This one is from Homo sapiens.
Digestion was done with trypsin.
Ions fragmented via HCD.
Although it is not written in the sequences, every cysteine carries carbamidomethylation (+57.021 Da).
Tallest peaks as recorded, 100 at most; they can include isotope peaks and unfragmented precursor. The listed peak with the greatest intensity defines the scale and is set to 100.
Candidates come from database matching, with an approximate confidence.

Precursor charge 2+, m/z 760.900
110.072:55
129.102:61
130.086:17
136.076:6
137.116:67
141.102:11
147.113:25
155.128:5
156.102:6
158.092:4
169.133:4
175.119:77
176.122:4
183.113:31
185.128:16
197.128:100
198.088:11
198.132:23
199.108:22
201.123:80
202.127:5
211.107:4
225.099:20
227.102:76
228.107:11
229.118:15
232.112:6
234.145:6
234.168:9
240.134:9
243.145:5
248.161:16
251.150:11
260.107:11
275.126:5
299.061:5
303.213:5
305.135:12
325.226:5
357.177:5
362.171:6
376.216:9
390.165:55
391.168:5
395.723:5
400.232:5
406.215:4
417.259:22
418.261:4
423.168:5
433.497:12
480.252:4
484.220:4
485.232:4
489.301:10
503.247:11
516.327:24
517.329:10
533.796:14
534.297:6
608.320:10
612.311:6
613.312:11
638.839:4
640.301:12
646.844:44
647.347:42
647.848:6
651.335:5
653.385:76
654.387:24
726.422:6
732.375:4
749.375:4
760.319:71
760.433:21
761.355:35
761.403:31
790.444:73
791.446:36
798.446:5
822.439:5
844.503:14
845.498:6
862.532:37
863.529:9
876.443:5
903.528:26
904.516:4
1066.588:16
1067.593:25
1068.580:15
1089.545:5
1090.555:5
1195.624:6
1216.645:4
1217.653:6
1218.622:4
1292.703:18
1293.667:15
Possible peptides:
  EVPEYLHHVNKR (0.99)
Mods: none | Bond coverage: 10 of 11 | Organism: Homo sapiens | Order not fixed by the main ion series: E1-V2
Matched peaks: y1 175.12, y2 303.21, y3 417.26, y4 516.33, y5 653.39, y6 790.44, y6++ 395.72, y7 903.53, y8 1066.59, y8++ 533.80, y9 1195.62, y10 1292.70, y10++ 646.84, b2 229.12, b8++ 503.25, y1-NH3 158.09, y3-NH3 400.23, b2-H2O 211.11, a2 201.12, internal PEY 390.17, imm(H) 110.07, imm(Y) 136.08, y1 M+1 176.12, a2 M+1 202.13, internal PEY M+1 391.17, y3 M+1 418.26, y4 M+1 517.33, y8++ M+1 534.30, y10++ M+1 647.35, y10++ M+2 647.85, y5 M+1 654.39, y6 M+1 791.45